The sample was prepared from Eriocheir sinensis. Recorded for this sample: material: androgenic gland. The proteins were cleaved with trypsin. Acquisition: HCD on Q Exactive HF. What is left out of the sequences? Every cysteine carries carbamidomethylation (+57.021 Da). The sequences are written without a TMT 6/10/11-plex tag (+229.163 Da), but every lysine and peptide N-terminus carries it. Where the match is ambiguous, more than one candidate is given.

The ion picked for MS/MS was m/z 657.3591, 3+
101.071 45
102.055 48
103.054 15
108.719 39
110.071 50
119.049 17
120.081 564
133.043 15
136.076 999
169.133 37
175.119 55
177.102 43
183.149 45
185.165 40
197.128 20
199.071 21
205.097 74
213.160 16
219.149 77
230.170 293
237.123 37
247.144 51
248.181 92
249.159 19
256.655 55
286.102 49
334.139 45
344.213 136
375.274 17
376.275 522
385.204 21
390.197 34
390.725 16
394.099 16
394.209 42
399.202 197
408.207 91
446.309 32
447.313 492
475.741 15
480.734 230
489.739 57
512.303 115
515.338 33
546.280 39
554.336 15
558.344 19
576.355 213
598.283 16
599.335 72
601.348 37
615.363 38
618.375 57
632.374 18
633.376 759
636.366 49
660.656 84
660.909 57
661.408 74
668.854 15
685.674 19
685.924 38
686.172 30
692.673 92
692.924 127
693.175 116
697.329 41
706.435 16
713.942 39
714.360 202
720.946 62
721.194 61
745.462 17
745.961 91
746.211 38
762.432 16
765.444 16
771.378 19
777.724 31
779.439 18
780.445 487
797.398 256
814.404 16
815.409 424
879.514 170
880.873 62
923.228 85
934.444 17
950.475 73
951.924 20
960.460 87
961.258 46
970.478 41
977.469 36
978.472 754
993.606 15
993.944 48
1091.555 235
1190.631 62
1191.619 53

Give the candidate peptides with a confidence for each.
{"NPASDTYIVFGEAK": "confident, 99%"}

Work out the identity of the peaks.
| m/z | ion |
|---|---|
| 102.06 | immonium E |
| 120.08 | immonium F |
| 136.08 | immonium Y |
| 177.10 | internal FG-CO |
| 185.17 | internal IV-CO |
| 205.10 | internal FG |
| 213.16 | internal IV |
| 219.15 | internal VF-CO |
| 230.17 | whole tag |
| 247.14 | internal VF |
| 334.14 | internal FGE |
| 344.21 | b1 |
| 376.28 | y1 |
| 390.73 | y5 2+ |
| 447.31 | y2 |
| 512.30 | b3 |
| 558.34 | y3-H2O |
| 576.36 | y3 |
| 599.34 | b4 |
| 615.36 | y4-H2O |
| 633.38 | y4 |
| 697.33 | b5-NH3 |
| 714.36 | b5 |
| 762.43 | y5-H2O |
| 780.45 | y5 |
| 797.40 | b6-H2O |
| 815.41 | b6 |
| 879.51 | y6 |
| 950.48 | a7 |
| 960.46 | b7-H2O |
| 978.47 | b7 |
| 1091.56 | b8 |
| 1190.63 | b9 |

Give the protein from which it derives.
Nascent polypeptide-associated complex alpha (NACA, A0A0S2SWB2), residues 104 to 117.

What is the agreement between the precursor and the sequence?
Since the calculated m/z is 657.3594, the error works out to -0.4 ppm.

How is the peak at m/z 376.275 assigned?
At m/z 376.275 the ion is y1, which denotes the last residue (K), charge 1+.